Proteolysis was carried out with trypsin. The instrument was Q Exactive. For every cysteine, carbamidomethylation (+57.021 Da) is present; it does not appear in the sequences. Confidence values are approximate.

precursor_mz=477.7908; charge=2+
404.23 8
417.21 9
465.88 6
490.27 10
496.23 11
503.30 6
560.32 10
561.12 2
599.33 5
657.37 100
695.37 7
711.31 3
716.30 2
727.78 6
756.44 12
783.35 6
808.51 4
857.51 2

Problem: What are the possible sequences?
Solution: VVVPGVTGAR (secure)

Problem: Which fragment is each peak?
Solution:
657.37  y7+
756.44  y8+
560.32  y6+
404.23  y4+
503.30  y5+

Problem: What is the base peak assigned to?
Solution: The peak at m/z 657.37 is assigned to y7+, which represents the last 7 residues (PGVTGAR), charge 1+.

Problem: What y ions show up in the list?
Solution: y4, y5, y6, y7 and y8.

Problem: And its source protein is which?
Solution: Sulfite oxidase (CHLRE_04g217929v5, A8JEP4), residues 417 to 426.